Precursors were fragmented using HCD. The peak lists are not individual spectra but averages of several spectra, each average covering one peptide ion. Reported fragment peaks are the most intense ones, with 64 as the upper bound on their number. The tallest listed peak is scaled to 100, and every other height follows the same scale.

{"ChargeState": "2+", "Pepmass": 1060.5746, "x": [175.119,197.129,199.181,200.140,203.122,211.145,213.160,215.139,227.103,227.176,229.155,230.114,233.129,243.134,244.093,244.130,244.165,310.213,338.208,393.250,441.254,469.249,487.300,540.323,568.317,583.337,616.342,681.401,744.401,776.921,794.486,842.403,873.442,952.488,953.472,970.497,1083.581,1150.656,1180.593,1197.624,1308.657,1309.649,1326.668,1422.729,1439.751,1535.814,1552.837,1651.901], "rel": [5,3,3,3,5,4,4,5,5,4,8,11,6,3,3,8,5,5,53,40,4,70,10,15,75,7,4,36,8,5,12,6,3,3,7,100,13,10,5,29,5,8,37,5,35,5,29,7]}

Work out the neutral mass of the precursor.
2119.135 Da, the result of (m/z minus 1.00728) times 2.

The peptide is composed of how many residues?
A total of 18 residues.

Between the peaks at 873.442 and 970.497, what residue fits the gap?
The step is 97.055; proline (P) has residue mass 97.053 and matches it.

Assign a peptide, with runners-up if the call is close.
* Q(-17.03)LLMVLLENIPEQESRPK - 99%

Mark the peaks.
* 197.129 = a2
* 199.181 = internal LL-CO
* 211.145 = internal IP
* 213.160 = internal VL
* 215.139 = internal LE-CO
* 227.103 = internal PE
* 227.176 = internal LL
* 243.134 = internal LE
* 244.093 = internal EN
* 244.165 = y2
* 310.213 = a3
* 338.208 = b3
* 441.254 = a4
* 469.249 = b4
* 487.300 = y4
* 540.323 = a5
* 568.317 = b5
* 616.342 = y5
* 681.401 = b6
* 744.401 = y6
* 776.921 = y13^2+
* 794.486 = b7
* 873.442 = y7
* 952.488 = y8-H2O
* 953.472 = y8-NH3
* 970.497 = y8
* 1083.581 = y9
* 1150.656 = b10
* 1180.593 = y10-NH3
* 1197.624 = y10
* 1308.657 = y11-H2O
* 1309.649 = y11-NH3
* 1326.668 = y11
* 1422.729 = y12-NH3
* 1439.751 = y12
* 1535.814 = y13-NH3
* 1552.837 = y13
* 1651.901 = y14